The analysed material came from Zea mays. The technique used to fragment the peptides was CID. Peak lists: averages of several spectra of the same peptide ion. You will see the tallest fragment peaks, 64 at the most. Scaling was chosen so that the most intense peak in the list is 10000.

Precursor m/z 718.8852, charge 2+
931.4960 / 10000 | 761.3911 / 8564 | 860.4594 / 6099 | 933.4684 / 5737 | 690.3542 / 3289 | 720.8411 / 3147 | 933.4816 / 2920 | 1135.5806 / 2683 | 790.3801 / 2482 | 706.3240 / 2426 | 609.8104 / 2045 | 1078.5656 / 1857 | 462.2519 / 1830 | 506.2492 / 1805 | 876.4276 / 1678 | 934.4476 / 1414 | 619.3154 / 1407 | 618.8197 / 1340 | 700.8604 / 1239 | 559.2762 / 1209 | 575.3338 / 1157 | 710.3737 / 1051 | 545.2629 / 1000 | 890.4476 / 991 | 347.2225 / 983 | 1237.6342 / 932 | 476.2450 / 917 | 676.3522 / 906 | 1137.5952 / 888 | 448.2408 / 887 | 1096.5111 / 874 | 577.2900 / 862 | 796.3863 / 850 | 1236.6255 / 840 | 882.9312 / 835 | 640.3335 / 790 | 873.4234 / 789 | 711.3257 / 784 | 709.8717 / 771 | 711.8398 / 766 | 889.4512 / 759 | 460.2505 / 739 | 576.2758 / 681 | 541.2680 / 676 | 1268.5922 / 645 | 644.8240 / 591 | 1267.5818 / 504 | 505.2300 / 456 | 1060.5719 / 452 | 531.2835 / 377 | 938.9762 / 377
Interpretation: LSTGFAVADLDLSK, high, 99%
Mods: none | Matched intensity: 57%
What each peak is:
931.4960  y9
761.3911  y7
860.4594  y8
690.3542  y6
1135.5806  y11
609.8104  y12-H2O(2+)
1078.5656  y10
462.2519  y4
506.2492  b5
619.3154  y12(2+) iso1
618.8197  y12(2+)
559.2762  b6-H2O
575.3338  y5
710.3737  precursor-H2O(2+) iso1
347.2225  y3
1237.6342  y12 iso1
676.3522  b7
577.2900  b6
1236.6255  y12
709.8717  precursor-H2O(2+)